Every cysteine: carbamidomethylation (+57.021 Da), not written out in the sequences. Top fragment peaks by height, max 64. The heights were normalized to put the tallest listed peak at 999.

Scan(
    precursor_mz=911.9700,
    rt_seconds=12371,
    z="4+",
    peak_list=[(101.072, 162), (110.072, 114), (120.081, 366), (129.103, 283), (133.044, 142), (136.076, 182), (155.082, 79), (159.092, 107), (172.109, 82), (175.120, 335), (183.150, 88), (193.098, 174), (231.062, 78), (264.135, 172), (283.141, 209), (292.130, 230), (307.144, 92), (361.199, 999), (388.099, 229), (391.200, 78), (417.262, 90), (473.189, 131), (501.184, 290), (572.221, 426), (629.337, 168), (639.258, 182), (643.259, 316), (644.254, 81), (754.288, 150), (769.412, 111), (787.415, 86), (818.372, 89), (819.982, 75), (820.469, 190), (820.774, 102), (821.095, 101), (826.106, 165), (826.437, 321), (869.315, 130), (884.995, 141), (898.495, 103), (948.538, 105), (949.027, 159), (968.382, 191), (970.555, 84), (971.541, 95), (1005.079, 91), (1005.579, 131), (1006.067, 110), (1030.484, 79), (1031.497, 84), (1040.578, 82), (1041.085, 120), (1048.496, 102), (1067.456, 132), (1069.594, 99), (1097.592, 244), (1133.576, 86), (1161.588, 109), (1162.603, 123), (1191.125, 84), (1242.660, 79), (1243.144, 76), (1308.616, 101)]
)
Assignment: FLRPDGTCTLCENALQEGTLQRLPLALTN[Deamidated]WR
Chance of being right: 75%
Could also be: FLRPDGTCTLCENALQEGTLQRLPLALTNWR at M+1 (confidence 10%)
The extra dalton could be deamidation or an isotope peak.
Protein's organism: Homo sapiens
Measured neutral mass: 3643.851 Da
Peak labels (best match): 175.120 -> y1 +R; 361.199 -> y2 +W; 971.541 -> y8; 820.469 -> y14++; 884.995 -> y15++ +E; 949.027 -> y16++ +Q; 1005.579 -> y17++ +L; 1041.085 -> y18++ +A; 1162.603 -> y20++ +EN; 1242.660 -> y21++ +C; 417.262 -> b3 +FLR; 629.337 -> b5 +PD; 787.415 -> b7 +GT; 1048.496 -> b9 +CT; 1161.588 -> b10 +L; 818.372 -> b14++; 769.412 -> b7-H2O; 1030.484 -> b9-H2O; 101.072 -> Imm-Q; 120.081 -> Imm-F; 133.044 -> Imm-C(cam); 159.092 -> Imm-W

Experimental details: Sample: Homo sapiens. Digestion of the proteins employed trypsin. The spectra were recorded with HCD fragmentation.